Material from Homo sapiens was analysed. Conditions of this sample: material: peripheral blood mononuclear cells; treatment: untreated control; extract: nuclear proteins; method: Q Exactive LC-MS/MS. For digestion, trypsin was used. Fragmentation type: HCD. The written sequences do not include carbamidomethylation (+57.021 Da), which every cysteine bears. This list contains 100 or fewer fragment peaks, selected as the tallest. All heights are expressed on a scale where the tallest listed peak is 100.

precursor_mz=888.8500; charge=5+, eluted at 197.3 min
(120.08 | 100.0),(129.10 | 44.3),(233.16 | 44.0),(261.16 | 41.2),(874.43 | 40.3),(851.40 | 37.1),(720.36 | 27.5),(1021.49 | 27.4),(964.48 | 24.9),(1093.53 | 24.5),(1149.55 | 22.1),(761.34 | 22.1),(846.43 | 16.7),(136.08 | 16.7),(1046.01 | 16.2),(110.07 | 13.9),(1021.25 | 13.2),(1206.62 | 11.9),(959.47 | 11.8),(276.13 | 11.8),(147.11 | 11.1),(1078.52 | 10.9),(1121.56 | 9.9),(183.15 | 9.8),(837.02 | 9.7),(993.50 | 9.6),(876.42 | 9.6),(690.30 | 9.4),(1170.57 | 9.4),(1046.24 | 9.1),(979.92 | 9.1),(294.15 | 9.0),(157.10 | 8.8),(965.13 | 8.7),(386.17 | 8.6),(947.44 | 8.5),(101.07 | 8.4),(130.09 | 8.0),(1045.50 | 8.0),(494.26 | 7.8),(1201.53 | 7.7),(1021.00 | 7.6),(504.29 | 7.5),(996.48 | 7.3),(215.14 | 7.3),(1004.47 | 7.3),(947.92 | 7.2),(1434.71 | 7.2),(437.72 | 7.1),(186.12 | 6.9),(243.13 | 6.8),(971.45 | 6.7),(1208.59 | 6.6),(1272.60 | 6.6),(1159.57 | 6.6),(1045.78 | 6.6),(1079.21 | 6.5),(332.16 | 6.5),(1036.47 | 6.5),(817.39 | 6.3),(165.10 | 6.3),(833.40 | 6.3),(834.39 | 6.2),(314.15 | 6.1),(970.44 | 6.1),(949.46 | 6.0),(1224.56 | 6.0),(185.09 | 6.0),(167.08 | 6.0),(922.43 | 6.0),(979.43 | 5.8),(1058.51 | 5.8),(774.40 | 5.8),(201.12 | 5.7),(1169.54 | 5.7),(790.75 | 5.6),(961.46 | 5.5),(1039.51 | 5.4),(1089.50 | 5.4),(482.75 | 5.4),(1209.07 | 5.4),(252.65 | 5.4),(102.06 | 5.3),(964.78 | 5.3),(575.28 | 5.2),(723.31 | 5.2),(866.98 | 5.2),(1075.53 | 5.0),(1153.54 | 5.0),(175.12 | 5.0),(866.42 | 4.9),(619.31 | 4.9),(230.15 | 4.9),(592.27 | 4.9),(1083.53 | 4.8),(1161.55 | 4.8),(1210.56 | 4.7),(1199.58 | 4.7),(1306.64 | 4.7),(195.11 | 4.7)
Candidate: IFVGGIKEDTEEHHLRDYFEQYGKIEVIEIMTDRGSGK at M+1 0.90
Modifications: none; Calculated monoisotopic mass: 4438.1904 Da; Share of listed intensity explained: 49%; Bonds covered: 15 of 37; Precursor neutral mass: 4439.214 Da (M+1 peak); Order not fixed by the main ion series: I1-F2, V3-E20, G23-K24, R34-G37
Matched peaks: 147.11 y1, 504.29 y5, 252.65 y5(2+), 619.31 y6, 720.36 y7, 851.40 y8, 964.48 y9, 482.75 y9(2+), 1093.53 y10, 1206.62 y11, 1434.71 y13, 774.40 y14(2+), 866.98 y16(2+), 261.16 b2, 1208.59 b20(2+), 1272.60 b21(2+), 1045.50 b26(3+), 1078.52 b27(3+), 129.10 y1-H2O, 130.09 y1-NH3, 186.12 y2-H2O, 833.40 y8-H2O, 834.39 y8-NH3, 1075.53 y10-H2O, 1199.58 b20-H2O(2+), 233.16 a2, 157.10 VG internal, 215.14 IE-CO internal, 243.13 IE internal, 101.07 imm Q, 102.06 imm E, 110.07 imm H, 120.08 imm F, 136.08 imm Y